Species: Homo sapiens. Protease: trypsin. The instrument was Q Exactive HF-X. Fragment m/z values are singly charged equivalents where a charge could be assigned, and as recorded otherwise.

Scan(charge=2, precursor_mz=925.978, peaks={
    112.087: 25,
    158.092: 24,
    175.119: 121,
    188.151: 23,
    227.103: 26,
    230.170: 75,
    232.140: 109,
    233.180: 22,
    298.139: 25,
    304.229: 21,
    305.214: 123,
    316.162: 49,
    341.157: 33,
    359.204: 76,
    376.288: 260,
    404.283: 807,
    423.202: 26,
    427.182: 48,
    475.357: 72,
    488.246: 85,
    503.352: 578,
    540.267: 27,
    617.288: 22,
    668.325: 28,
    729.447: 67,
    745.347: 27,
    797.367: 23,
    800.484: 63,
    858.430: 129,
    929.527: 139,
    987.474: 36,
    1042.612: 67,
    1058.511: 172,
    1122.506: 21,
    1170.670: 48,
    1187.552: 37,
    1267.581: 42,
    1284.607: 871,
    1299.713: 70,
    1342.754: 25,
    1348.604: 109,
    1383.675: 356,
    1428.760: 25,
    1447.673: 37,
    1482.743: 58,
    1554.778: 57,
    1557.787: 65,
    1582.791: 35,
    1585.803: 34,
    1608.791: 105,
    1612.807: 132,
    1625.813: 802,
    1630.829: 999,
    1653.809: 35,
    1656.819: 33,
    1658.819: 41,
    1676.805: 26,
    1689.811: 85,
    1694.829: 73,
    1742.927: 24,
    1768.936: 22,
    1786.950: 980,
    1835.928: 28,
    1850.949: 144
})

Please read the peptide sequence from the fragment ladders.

Since the precursor at m/z 925.978 has charge 2+, its neutral mass is 1849.941 Da.

Reading the y ions from the C-terminus, with water plus a proton (19.018) as the start:
y1 175.119: +156.101 = R
y3 423.202: +248.083 = a mass that would fit M(+15.99) + T
y(n) 1122.506: +699.304 = a gap, left open
y(n) 1348.604: +226.098 = a mass that would fit E + P
y(n) 1447.673: +99.069 = V
Delta mass, final y ion to intact peptide (MH+): 403.28 = V with the terminal +304.21

b fragments, read from the N-terminus, starting with one proton (1.007):
b1 404.283: +403.276 = V with the terminal +304.21
b2 503.352: +99.069 = V
b4 729.447: +226.095 = a mass that would fit E + P
b5 800.484: +71.037 = A
b6 929.527: +129.043 = E
b7 1042.612: +113.085 = L/I
b8 1170.670: +128.058 = Q
b9 1299.713: +129.043 = E
b10 1428.760: +129.047 = E
(MH+ - H2O) less the final b ion: 404.18 = a gap, left open

That gives (+304.21)-VV<226.095>AELQEE<248.083>R; these steps do not settle the rest. Each L may be isoleucine.

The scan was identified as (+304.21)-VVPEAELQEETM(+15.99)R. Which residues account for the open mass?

PE weighs 226.095, for the gap of 226.095.
TM(+15.99) weighs 248.083, for the gap of 248.083.
The peptide's calculated mass is 1849.942 Da.

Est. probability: 99%
What each peak is:
imm. R-NH3 112.09
y1-NH3 158.09
y1 175.12
int. PEA 298.14
cleaved tag 305.21
y3-CH4SO 359.20
a1 376.29
b1 404.28
y3 423.20
int. PEAE 427.18
a2 475.36
y4-CH4SO 488.25
b2 503.35
int. PEAEL 540.27
y5-CH4SO 617.29
int. PEAELQ 668.33
b4 729.45
y6-CH4SO 745.35
b5 800.48
y7-CH4SO 858.43
b6 929.53
y8-CH4SO 987.47
b7 1042.61
y9-CH4SO 1058.51
y9 1122.51
b8 1170.67
y10-CH4SO 1187.55
y11-CH4SO 1284.61
b9 1299.71
y11 1348.60
y12-CH4SO 1383.68
b10 1428.76
y12 1447.67
b12-H2O 1658.82
precursor 1850.95